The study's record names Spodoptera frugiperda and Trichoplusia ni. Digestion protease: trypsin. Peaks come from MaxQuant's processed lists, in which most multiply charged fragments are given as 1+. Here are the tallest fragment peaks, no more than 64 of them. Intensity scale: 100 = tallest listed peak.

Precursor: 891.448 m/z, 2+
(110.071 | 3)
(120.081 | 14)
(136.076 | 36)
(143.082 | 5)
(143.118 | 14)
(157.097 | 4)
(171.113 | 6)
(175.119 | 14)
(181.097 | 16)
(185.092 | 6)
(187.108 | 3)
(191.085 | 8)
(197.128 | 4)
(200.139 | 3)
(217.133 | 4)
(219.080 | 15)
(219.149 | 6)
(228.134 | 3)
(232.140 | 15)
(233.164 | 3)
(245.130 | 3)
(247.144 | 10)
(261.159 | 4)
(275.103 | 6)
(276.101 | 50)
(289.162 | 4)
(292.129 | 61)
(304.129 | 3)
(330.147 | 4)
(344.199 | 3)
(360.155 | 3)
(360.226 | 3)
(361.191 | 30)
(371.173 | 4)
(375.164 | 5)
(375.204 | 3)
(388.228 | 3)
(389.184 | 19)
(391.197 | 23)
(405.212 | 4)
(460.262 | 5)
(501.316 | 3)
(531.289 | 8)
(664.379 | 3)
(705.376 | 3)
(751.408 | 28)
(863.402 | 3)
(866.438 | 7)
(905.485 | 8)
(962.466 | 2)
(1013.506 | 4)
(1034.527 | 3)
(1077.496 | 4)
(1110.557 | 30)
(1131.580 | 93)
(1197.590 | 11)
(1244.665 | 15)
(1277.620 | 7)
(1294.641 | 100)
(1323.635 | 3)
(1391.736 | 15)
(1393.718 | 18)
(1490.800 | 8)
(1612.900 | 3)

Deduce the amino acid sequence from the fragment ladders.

Since the precursor at m/z 891.448 has charge 2+, its neutral mass is 1780.881 Da.

y ions: C-terminus first, starting mass water plus a proton (19.018):
y1 175.119: +156.101 = R
y2 289.162: +114.043 = N
y3 388.228: +99.066 = V
y4 501.316: +113.088 = L/I
y5 664.379: +163.063 = Y
y6 751.408: +87.029 = S
y7 866.438: +115.030 = D
y8 1013.506: +147.068 = F
y9 1110.557: +97.051 = P
y10 1197.590: +87.033 = S
y11 1294.641: +97.051 = P
y12 1393.718: +99.077 = V
Beyond the last y ion, up to the whole peptide (MH+): 388.17 = an unresolved gap

From a start of one proton (1.007), the b ions read from the N-terminal end:
b2 219.080: +218.073 = a gap that may be A + M(+15.99), or M + S (this step gives no order)
b3 276.101: +57.021 = G
b4 389.184: +113.083 = L/I

Combined: <gap 218.073>GLVPSPFDSYLVNR. These steps give only the mass of each gap. Mass does not tell L from I, so L stands for either.

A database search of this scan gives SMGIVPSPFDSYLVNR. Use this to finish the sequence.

Gap 218.073 -> SM (218.073)
Total: 1780.882 Da calculated, 1780.881 Da from the precursor.

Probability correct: 99%
Fragment annotation:
* 175.119 = y1 +R
* 289.162 = y2 +N
* 388.228 = y3 +V
* 501.316 = y4 +L
* 664.379 = y5 +Y
* 751.408 = y6 +S
* 866.438 = y7 +D
* 1013.506 = y8 +F
* 1110.557 = y9 +P
* 1197.590 = y10 +S
* 1294.641 = y11 +P
* 1393.718 = y12 +V
* 219.080 = b2 +SM
* 276.101 = b3 +G
* 389.184 = b4 +I
* 1277.620 = y11-NH3
* 371.173 = b4-H2O
* 191.085 = a2
* 361.191 = a4
* 143.118 = internal GI-CO
* 157.097 = internal PS-CO
* 171.113 = internal GI
* 185.092 = internal PS
* 197.128 = internal VP
* 217.133 = internal PF-CO
* 245.130 = internal PF
* 360.155 = internal PFD
* 120.081 = imm. F
* 136.076 = imm. Y